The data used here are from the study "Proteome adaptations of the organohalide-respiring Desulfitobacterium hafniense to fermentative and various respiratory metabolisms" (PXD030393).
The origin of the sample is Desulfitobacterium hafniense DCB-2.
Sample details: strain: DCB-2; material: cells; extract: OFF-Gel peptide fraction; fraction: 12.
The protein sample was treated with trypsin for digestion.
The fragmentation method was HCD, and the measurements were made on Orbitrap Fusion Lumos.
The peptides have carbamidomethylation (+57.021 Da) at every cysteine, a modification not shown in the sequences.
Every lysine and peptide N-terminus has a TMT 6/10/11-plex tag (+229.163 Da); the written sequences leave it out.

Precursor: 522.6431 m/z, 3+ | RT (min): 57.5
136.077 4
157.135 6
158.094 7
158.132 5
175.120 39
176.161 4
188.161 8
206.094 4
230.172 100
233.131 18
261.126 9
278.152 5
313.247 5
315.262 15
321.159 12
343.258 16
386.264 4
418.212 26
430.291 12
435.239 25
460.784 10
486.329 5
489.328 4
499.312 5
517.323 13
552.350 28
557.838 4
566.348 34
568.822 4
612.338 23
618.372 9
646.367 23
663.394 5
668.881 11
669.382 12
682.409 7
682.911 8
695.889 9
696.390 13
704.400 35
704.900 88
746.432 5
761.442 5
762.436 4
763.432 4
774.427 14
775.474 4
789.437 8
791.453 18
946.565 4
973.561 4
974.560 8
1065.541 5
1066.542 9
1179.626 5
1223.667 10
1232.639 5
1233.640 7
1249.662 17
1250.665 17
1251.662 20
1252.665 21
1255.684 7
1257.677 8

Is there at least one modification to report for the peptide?
The answer is no.

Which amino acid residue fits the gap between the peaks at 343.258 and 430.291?
Difference 87.033, in line with serine (S) (residue mass 87.032).

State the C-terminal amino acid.
Arginine [R].

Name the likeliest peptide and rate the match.
#1 ISSEQKPYR, 99%

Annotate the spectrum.
175.120 y1, 435.239 y3, 460.784 y5²⁺, 568.822 y7²⁺, 1223.667 y8, 612.338 y8²⁺, 343.258 b1, 430.291 b2, 517.323 b3, 646.367 b4, 774.427 b5, 566.348 b6²⁺, 158.094 y1-NH3, 321.159 y2-NH3, 418.212 y3-NH3, 775.474 y4-NH3, 499.312 b3-H2O, 557.838 b6-NH3²⁺, 315.262 a1, 489.328 a3, 618.372 a4, 746.432 a5, 136.077 imm(Y), 230.172 intact tag

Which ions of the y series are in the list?
y1, y3, y5, y7 and y8.